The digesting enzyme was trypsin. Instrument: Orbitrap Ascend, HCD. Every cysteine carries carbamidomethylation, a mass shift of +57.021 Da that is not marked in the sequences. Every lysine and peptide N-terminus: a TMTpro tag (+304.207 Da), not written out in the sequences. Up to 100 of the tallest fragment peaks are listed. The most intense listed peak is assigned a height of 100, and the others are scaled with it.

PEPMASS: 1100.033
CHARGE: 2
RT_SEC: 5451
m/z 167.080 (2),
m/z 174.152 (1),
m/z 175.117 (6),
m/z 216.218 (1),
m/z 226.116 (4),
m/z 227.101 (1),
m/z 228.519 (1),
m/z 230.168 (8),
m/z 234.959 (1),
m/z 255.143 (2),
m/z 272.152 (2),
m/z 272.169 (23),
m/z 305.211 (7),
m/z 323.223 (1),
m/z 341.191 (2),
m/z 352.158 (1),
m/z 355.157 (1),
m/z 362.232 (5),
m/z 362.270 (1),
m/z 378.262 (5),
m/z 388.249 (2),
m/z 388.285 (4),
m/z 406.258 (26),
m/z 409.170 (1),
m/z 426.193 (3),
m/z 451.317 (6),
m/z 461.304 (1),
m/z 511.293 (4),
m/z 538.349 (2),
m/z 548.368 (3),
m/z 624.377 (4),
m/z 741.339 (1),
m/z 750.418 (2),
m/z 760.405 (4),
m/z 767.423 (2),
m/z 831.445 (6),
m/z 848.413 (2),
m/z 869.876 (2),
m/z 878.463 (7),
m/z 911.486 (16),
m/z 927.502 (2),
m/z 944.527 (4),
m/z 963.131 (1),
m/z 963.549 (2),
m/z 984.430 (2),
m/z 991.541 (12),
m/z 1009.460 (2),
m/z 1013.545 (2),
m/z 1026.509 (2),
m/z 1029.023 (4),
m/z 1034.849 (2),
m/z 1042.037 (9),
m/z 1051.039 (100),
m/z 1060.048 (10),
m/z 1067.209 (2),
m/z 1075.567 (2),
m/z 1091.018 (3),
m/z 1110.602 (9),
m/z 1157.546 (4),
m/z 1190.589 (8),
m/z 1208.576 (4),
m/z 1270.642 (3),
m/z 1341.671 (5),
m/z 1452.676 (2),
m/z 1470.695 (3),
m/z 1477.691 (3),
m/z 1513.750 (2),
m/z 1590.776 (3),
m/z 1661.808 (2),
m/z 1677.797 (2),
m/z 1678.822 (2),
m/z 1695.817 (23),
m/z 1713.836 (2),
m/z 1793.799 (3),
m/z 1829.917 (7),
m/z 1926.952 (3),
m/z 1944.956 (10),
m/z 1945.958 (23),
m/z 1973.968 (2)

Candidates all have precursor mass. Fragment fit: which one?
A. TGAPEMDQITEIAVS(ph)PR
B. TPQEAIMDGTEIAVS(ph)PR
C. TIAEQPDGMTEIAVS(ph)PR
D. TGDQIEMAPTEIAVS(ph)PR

TPQEAIMDGTEIAVS(ph)PR, listed as B. b and y ion matches: 8 for A, 13 for B, 8 for C and 7 for D.

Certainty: 99%
Peak annotations: 175.12 y1+, 226.12 internal-PQ, 255.14 y2-NH3+, 272.17 y2+, 305.21 intact tag, 341.19 y3-H3PO4+, 355.16 internal-PQE, 378.26 a1+, 406.26 b1+, 426.19 internal-PQEA, 511.29 y5-H3PO4+, 624.38 y6-H3PO4+, 760.41 b4+, 831.45 b5+, 848.41 y16-H3PO4++, 911.49 y9-H3PO4+, 927.50 b6-NH3+, 944.53 b6+, 1009.46 y9+, 1026.51 y10-H3PO4+, 1051.04 parent-H3PO4++, 1075.57 b7+, 1091.02 parent-H2O++, 1157.55 y11-H3PO4+, 1190.59 b8+, 1270.64 y12-H3PO4+, 1341.67 y13-H3PO4+, 1470.70 y14-H3PO4+, 1477.69 b11+, 1590.78 b12+, 1661.81 b13+, 1695.82 y16-H3PO4+, 1793.80 y16+, 1829.92 b15-H3PO4+, 1926.95 b16-H3PO4+